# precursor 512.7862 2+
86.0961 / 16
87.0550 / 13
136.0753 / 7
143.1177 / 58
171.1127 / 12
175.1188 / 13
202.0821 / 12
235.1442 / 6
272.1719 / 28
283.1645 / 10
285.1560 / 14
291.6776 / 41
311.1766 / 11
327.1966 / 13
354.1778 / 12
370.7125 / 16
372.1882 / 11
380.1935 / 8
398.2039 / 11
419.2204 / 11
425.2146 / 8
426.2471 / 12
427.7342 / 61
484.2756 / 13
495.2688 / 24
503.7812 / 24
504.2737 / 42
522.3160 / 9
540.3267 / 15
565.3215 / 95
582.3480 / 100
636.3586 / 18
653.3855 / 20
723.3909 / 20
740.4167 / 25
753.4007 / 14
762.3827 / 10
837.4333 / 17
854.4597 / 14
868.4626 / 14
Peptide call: GLNSAPGRPR, probability 0.99
Calculated monoisotopic mass: 1023.5574 Da | Mass error: +0.5 ppm | Intensity explained: 86% | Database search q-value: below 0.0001 | Protein's organism: Pisum sativum | Observed mass: 1023.558 Da | Residues the ladder does not order: P6-R8
Fragment assignments: 86.0961 is imm L/I, 87.0550 is imm N, 143.1177 is a2, 171.1127 is b2, 175.1188 is y1, 202.0821 is int(NS), 272.1719 is y2, 283.1645 is y5-NH3^2, 285.1560 is b3, 291.6776 is y5^2, 327.1966 is y6^2, 354.1778 is b4-H2O, 370.7125 is y7^2, 372.1882 is b4, 419.2204 is y8-NH3^2, 425.2146 is b5-H2O, 427.7342 is y8^2, 484.2756 is y9^2, 503.7812 is prec-H2O^2, 504.2737 is prec-NH3^2, 565.3215 is y5-NH3, 582.3480 is y5, 636.3586 is y6-NH3, 653.3855 is y6, 723.3909 is y7-NH3, 740.4167 is y7, 753.4007 is b8, 837.4333 is y8-NH3, 854.4597 is y8

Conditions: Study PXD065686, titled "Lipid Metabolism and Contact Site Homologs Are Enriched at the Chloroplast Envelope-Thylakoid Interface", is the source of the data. The sample was prepared from Lathyrus oleraceus. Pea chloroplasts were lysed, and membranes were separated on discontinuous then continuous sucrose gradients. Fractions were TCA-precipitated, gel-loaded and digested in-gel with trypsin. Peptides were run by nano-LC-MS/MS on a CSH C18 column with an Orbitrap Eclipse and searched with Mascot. Recorded for this sample: material: chloroplast membrane fraction; extract: sucrose gradient membrane fraction, in-gel tryptic digest. Proteolytic enzyme: trypsin. Mass spectrometer: Orbitrap Eclipse.